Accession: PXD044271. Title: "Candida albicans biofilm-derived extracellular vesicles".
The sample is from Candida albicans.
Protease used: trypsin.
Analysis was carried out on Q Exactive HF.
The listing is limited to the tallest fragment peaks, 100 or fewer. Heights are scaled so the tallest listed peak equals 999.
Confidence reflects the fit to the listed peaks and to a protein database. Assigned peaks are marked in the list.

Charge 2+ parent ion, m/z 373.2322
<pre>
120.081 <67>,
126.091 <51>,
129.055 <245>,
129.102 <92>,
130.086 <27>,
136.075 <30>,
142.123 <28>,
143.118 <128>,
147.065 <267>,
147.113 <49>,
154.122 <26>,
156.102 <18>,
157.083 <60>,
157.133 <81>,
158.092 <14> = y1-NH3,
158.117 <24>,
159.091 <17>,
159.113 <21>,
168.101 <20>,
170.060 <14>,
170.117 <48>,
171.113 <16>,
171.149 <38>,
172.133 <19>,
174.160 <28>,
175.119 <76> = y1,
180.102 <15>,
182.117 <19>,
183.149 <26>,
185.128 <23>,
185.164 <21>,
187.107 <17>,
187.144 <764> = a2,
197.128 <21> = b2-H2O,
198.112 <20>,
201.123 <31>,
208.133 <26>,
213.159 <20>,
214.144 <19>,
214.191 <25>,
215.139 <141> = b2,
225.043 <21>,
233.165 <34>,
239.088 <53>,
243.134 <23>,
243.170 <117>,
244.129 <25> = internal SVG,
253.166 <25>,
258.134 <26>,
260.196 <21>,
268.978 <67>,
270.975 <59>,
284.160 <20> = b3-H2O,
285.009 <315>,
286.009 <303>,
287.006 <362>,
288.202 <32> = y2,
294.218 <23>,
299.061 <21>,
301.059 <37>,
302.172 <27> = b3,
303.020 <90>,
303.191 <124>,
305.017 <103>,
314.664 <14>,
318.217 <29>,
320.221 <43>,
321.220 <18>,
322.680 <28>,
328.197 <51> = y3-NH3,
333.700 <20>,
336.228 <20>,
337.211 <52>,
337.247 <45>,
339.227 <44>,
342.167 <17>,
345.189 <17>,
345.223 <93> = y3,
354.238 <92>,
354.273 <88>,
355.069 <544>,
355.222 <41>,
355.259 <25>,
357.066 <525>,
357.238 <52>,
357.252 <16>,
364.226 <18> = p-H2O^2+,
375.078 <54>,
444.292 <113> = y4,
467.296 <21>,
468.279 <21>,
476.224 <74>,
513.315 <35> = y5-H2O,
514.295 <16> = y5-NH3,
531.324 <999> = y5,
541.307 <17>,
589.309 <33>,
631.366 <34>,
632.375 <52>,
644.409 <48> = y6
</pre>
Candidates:
* TLSVGLR, probability 0.99
Theoretical neutral mass: 744.4494 Da
Intensity explained: 31%
Precursor neutral mass: 744.450 Da
Residues the ladder does not order: none